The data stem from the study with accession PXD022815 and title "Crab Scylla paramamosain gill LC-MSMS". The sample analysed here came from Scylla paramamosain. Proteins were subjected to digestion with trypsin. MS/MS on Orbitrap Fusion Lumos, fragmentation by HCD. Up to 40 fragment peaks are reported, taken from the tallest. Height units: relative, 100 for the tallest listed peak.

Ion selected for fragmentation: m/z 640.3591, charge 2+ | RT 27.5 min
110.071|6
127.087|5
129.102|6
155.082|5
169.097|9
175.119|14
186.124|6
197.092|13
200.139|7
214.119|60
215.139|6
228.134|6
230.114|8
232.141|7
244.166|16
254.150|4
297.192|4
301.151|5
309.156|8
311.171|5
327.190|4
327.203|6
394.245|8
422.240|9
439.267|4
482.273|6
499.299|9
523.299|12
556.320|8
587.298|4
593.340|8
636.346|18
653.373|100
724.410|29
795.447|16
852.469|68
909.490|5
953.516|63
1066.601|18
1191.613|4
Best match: VNLTGAAPGPGIGR
Chance of being right: 0.99
Elemental formula: C55H94N18O17
Theoretical neutral mass: 1278.7044 Da
Share of listed intensity explained: 81%
Cleavages seen: 9 of 13
Taxon: Scylla paramamosain
Order not fixed by the main ion series: V1-N2, P10-I12
Marked peaks: 175.119 (y1), 232.141 (y2), 499.299 (y5), 556.320 (y6), 653.373 (y7), 327.190 (y7²⁺), 795.447 (y9), 852.469 (y10), 953.516 (y11), 1066.601 (y12), 214.119 (b2), 327.203 (b3), 482.273 (y5-NH3), 636.346 (y7-NH3), 197.092 (b2-NH3), 186.124 (a2), 127.087 (int(PG-CO)), 155.082 (int(PG)), 169.097 (int(AP)), 200.139 (int(NL-CO)), 215.139 (int(LT)), 228.134 (int(NL)), 230.114 (int(TGA)), 301.151 (int(TGAA)), 309.156 (int(PGPG)), 422.240 (int(PGPGI))